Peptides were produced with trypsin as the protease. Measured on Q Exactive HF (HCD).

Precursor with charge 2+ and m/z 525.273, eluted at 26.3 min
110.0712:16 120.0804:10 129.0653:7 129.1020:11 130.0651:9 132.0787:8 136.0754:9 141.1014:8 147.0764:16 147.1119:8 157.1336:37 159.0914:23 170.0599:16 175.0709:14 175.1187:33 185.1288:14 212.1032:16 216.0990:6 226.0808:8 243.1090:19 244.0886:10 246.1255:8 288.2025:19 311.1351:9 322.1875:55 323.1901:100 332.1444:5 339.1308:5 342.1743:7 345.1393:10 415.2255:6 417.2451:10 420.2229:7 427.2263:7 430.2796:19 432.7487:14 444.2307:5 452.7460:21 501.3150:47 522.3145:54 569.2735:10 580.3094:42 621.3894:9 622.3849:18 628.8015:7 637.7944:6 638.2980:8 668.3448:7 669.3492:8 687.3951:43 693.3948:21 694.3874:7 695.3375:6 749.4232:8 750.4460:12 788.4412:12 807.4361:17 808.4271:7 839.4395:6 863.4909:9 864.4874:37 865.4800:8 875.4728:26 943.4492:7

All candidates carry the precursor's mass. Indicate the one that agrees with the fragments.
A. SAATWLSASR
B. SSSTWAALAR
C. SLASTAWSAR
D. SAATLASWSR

Option B, SSSTWAALAR. How many b and y ions match? 2 for A, 7 for B, 1 for C and 1 for D.

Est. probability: 99%
Assigned peaks: a2 at 147.0764; immonium W at 159.0914; b2 at 175.0709; y1 at 175.1187; b4-18 at 345.1393; y4 at 430.2796; y5 at 501.3150; y6 at 687.3951; y7 at 788.4412; y8 at 875.4728
Looks chimeric with: SGPNIYELR, 2+, precursor 524.77. Ions: y2 at 288.2025; y3 at 417.2451; y4 at 580.3094; y5 at 693.3948; y6 at 807.4361